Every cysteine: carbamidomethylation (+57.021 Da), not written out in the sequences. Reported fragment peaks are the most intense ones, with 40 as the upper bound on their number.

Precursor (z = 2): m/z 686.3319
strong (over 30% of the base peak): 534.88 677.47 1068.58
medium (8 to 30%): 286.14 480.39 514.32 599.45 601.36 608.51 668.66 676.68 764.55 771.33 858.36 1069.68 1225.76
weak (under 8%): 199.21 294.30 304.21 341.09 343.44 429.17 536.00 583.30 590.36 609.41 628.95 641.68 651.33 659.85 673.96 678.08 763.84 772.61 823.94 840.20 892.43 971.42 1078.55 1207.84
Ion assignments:
  294.30 y2
  480.39 y3
  608.51 y4
  771.33 y5
  858.36 y6
  971.42 y7
  1068.58 y8
  534.88 y8^2+
  599.45 y9^2+
  304.21 b3
  514.32 b5
  601.36 b6
  764.55 b7
  892.43 b8
  1078.55 b9
  1225.76 b10
  286.14 b3-H2O
  583.30 b6-H2O
  677.47 precursor-H2O^2+
  609.41 y4 M+1
  1069.68 y8 M+1
Candidate: SSEPLSYQWFK [0.99]
Elemental formula: C65H90N14O19
Precursor error: -1.0 ppm
Backbone bonds with an ion: 9 of 10
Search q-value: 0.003
Neutral mass: 1370.649 Da
Order not shown by the fragments: none

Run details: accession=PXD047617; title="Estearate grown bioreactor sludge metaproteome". Sample details: organism: bioreactor sludge metagenome; material: anaerobic bioreactor sludge; extract: SDS-PAGE gel fraction, trypsin digest; method: nanoLC-MS/MS, LTQ-Orbitrap. Proteins were proteolysed with trypsin. Precursor fragmentation: CID. Fragment m/z values are accurate only to about 0.5.